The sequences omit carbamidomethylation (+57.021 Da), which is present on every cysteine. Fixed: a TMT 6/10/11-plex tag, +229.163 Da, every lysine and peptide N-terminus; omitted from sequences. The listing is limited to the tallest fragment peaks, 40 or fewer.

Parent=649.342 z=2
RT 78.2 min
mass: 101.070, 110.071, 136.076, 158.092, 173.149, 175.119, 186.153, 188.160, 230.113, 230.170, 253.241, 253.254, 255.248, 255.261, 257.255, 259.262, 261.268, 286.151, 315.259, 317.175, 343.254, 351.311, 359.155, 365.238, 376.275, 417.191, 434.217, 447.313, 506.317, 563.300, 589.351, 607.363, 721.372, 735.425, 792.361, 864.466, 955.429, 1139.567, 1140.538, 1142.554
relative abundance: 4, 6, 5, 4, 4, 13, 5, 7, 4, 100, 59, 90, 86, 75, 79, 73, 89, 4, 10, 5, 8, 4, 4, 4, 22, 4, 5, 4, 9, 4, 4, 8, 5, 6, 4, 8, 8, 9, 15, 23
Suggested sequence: IYTQEMQR (confidence 90%)
Calculated monoisotopic mass: 1296.6699 Da | Intensity explained: 23% | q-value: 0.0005 | Source protein: Large subunit ribosomal protein L38 (MGAL_10B074760, A0A8B6FLV6) | Residues: 110-117 | Taxon: Mytilus galloprovincialis
Ions assigned:
175.119: y1
434.217: y3
792.361: y6
955.429: y7
343.254: b1
506.317: b2
607.363: b3
735.425: b4
864.466: b5
158.092: y1-NH3
286.151: y2-NH3
417.191: y3-NH3
589.351: b3-H2O
315.259: a1
101.070: Q immonium
136.076: Y immonium
230.170: cleaved tag

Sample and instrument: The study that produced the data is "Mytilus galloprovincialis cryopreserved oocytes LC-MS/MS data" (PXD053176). The sample was sourced from Mytilus galloprovincialis. Sample conditions: material: oocytes; multiplexed conditions: seawater control, DMSO 1.5 M, ethylene glycol 1.5 M, each cryoprotectant with flash freezing or monitored slow freezing; fraction: 3. Proteolysis: trypsin. Measured on LTQ Orbitrap Elite.